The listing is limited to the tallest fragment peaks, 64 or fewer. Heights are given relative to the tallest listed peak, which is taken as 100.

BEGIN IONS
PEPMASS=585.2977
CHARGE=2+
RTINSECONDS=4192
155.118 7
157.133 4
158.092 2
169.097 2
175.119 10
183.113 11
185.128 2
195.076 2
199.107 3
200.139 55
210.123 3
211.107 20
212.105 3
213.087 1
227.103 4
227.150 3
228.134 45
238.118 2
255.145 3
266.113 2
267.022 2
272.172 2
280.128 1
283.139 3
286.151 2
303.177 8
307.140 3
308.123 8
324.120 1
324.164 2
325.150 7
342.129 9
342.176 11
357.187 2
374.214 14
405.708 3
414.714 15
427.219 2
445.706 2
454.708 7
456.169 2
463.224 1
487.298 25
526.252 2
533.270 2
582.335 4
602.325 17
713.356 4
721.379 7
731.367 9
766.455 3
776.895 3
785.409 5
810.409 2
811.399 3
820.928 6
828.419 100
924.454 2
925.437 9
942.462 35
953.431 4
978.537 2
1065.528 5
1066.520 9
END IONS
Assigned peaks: y1 175.119, y3 303.177, y4 374.214, y5 487.298, y6 602.325, y7 731.367, y8 828.419, y8^2+ 414.714, y9 942.462, b2 228.134, b3 342.176, y1-NH3 158.092, y3-NH3 286.151, y4-NH3 357.187, y7-H2O 713.356, y8-H2O 810.409, y8-NH3 811.399, y8-H2O^2+ 405.708, y9-NH3 925.437, y9-NH3^2+ 463.224, b2-H2O 210.123, b2-NH3 211.107, b3-H2O 324.164, b3-NH3 325.150, a2 200.139, int IA-CO 157.133, int IA 185.128, int PE-CO 199.107, int NP 212.105, int PE 227.103, int PED-H2O 324.120, int PED 342.129, int NPED 456.169, int PEDIA 526.252
Call: NLNPEDIAGAR
Confidence in the match: 0.99
Other contenders: none in contention
Monoisotopic mass: 1168.5836 Da | Error: -2.4 ppm | Bonds covered: 8 of 10 | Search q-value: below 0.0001 | Protein match: Peptide/opine/nickel uptake family ABC transporter, periplasmic substrate-binding protein (SPO1543, Q5LT71) | Measured neutral mass: 1168.581 Da | Residues whose order the peaks leave open: N1-L2, G9-A10

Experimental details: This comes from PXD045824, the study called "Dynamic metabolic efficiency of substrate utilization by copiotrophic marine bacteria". Organisms in this study: Alteromonas macleodii and Ruegeria pomeroyi DSS-3. Recorded for this sample: strain: DSS-3; material: cells; medium: acetate. The proteins had been digested by trypsin. Instrument used: Orbitrap Fusion.